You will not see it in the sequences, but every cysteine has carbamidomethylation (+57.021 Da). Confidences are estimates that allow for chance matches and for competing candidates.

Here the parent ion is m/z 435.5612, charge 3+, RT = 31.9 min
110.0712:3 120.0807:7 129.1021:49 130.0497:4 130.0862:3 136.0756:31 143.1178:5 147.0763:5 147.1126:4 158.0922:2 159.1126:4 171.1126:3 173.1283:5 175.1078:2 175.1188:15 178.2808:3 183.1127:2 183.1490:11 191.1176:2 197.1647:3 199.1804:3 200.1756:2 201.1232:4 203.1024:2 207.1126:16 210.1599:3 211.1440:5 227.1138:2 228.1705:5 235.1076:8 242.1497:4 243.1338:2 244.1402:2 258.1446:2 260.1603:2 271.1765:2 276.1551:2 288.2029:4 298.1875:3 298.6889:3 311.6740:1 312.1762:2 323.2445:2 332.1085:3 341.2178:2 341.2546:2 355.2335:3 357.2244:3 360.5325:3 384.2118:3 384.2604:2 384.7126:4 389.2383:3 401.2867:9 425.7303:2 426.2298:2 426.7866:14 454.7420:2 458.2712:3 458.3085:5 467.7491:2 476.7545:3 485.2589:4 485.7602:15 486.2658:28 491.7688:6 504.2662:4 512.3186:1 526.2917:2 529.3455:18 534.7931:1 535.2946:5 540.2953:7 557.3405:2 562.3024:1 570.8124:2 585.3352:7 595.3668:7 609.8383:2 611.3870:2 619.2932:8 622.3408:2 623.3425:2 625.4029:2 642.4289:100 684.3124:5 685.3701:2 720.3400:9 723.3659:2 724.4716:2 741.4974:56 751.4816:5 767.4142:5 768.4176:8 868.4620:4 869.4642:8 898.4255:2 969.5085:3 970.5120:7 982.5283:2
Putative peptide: SRLEVTDDLEK
Reliability: probable
Not ruled out: none found
Modified residues: none | Mass error: -0.1 ppm | From protein: Protein phosphatase 1A (PPM1A, P35813) | Position in protein: 256-266 | Taxon: Homo sapiens | Order taken from the database: S1-R2
Peaks accounted for: y1-H2O at 129.1021, y1-NH3 at 130.0862, y1 at 147.1126, b2-NH3 at 227.1138, b2 at 244.1402, y2-H2O at 258.1446, y2 at 276.1551, b3 at 357.2244, y3 at 389.2383, a4 at 458.2712, b4 at 486.2658, y4 at 504.2662, a5 at 557.3405, b5 at 585.3352, y5 at 619.2932, y6 at 720.3400, b8-H2O at 898.4255

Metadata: The origin of the sample is Homo sapiens. Recorded for this sample: strain: U2OS; material: cells; genotype: overexpression of TMEM55B-GFP; extract: GFP immunoprecipitation, gel bands. Digested with trypsin. The instrument in this experiment was Orbitrap Fusion Lumos; ions were fragmented by HCD.